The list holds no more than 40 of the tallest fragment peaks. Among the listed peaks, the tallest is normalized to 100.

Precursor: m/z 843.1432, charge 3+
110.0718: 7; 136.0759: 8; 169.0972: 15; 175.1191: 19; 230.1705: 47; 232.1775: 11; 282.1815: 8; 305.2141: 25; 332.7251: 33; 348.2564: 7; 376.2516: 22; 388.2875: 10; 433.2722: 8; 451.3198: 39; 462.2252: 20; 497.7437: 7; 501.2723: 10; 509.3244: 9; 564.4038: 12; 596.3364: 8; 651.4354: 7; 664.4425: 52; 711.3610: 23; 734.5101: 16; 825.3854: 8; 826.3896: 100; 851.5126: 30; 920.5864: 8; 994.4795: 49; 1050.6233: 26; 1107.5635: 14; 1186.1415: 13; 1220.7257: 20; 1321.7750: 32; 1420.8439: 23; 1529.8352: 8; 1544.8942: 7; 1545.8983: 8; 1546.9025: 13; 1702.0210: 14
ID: [+304.2071]-AGYDDPAIVTGIGTIDGK[+304.2071]R (99%)
Modified residues: a TMTpro tag on the N-terminus and a TMTpro tag on K18
Chemical formula: C99[13C]14H185N25[15N]4O35
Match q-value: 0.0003
Explained peaks:
175.1191	y1
664.4425	y3
332.7251	y3++
1050.6233	y7
1220.7257	y9
1321.7750	y10
1420.8439	y11
1702.0210	y14
851.5126	y14++
376.2516	b1
433.2722	b2
596.3364	b3
711.3610	b4
826.3896	b5
994.4795	b7
1107.5635	b8
348.2564	a1
169.0972	internal PA
282.1815	internal PAI
136.0759	imm. Y
305.2141	whole tag

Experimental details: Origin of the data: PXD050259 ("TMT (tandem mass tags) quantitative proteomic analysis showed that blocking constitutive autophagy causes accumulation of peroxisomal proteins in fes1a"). Sample species: Arabidopsis thaliana. Sample details: material: seedlings; medium: MS solid medium. The digesting enzyme was trypsin. Acquisition: HCD on Q Exactive HF.